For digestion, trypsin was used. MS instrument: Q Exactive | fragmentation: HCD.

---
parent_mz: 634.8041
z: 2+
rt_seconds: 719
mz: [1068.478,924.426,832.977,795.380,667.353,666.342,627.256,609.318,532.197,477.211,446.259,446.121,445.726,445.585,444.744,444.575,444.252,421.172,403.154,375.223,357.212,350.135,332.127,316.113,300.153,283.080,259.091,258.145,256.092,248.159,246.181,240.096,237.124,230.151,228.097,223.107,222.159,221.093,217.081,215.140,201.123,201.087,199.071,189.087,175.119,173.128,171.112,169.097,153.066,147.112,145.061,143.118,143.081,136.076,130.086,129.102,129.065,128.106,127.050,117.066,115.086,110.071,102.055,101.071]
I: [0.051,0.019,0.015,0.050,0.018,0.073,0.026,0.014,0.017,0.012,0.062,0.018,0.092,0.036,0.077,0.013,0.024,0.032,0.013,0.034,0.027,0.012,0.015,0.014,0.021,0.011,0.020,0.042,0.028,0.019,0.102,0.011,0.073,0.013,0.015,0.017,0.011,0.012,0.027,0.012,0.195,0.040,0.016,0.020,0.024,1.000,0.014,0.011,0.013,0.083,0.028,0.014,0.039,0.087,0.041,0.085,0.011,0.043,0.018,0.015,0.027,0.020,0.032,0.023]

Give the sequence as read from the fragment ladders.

A precursor at m/z 634.8041 with charge 2+ means a neutral mass of 1267.594 Da.

y fragments, read from the C-terminus, starting with one water and one proton (19.018):
y1 147.112: +128.094 = K
y2 246.181: +99.069 = V
y3 375.223: +129.042 = E
y4 446.259: +71.036 = A
y5 609.318: +163.059 = Y
y6 666.342: +57.024 = G
y7 795.380: +129.038 = E
y8 924.426: +129.046 = E
y10 1068.478: +144.052 = a gap that could be G + S
From the last y ion to the intact peptide (MH+): 200.12 = a gap that could be L/I + S, or T + V

b series (read from the N-terminus; start 1.007, a proton):
b2 201.123: +200.116 = a gap that could be L/I + S, or T + V
b3 258.145: +57.022 = G

b 258.145 plus y 924.426 differs from the neutral mass plus two protons by 87.04 = S

The steps fix <gap 200.116>GSEEGYAEVK, where a mass stands for residues that they leave open.

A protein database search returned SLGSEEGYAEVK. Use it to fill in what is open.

SL accounts for the 200.116 gap (calc. 200.116).
The peptide's calculated mass is 1267.593 Da.

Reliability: near certain, 99%
What each peak is: [(102.055, "immonium E"), (117.066, "int(GS-28)"), (127.050, "int(GS-18)"), (129.102, "y1-18"), (130.086, "y1-17"), (136.076, "immonium Y"), (143.118, "int(LG-28)"), (145.061, "int(GS)"), (147.112, "y1"), (171.112, "int(LG)"), (173.128, "a2"), (189.087, "int(SE-28)"), (199.071, "int(SE-18)"), (201.087, "int(AE)"), (201.123, "b2"), (217.081, "int(SE)"), (221.093, "int(GY)"), (230.151, "a3"), (246.181, "y2"), (258.145, "b3"), (259.091, "int(EE)"), (300.153, "int(AEV)"), (316.113, "int(EEG)"), (350.135, "int(EGY)"), (357.212, "y3-18"), (375.223, "y3"), (421.172, "int(EGYA)"), (446.259, "y4"), (609.318, "y5"), (666.342, "y6"), (795.380, "y7"), (924.426, "y8"), (1068.478, "y10")]